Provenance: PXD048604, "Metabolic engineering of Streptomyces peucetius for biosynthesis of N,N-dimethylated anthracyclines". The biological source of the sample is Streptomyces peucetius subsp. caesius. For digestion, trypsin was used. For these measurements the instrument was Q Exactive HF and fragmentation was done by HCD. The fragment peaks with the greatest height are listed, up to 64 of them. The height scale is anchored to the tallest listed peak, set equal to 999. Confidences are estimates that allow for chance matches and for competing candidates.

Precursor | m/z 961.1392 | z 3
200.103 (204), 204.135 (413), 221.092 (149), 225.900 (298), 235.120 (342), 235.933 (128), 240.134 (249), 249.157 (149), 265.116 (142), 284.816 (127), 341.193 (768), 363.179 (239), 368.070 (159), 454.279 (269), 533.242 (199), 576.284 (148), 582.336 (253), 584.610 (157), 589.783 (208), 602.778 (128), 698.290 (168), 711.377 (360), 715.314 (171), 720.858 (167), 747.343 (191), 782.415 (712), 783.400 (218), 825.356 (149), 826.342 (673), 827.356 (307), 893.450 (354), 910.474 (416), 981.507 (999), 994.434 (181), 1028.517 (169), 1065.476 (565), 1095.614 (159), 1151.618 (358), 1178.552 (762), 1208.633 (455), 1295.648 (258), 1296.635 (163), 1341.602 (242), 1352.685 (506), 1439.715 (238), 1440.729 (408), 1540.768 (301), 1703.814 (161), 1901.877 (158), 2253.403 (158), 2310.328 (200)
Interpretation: YGENPHQPAALYTSGSGGLAQAEQLHGK (99%)
Modifications: none | Elemental formula: C125H189N37O42 | Cleavages seen: 20 of 27 | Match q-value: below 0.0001 | Source protein: Bifunctional purine biosynthesis protein PurH (purH, A0ABY6IB58) | Organism: Streptomyces peucetius | Precursor neutral mass: 2880.396 Da | Order not shown by the fragments: Y1-G2, E3-H6, P8-A9, G18-L19, G27-K28
Annotation: int AQ (200.103), y2 (204.135), b2 (221.092), int PH (235.120), int PAA (240.134), int YT (265.116), y3 (341.193), int PHQ (363.179), y4 (454.279), b10^2 (533.242), y5 (582.336), b11^2 (589.783), b6 (698.290), y6 (711.377), y7 (782.415), b7 (826.342), y8-NH3 (893.450), y8 (910.474), y9 (981.507), b9 (994.434), y21^2 (1028.517), b10 (1065.476), y11 (1151.618), b11 (1178.552), y12 (1208.633), y13 (1295.648), b12 (1341.602), y14 (1352.685), y15 (1439.715), y15 isotope (1440.729), y16 (1540.768), y17 (1703.814)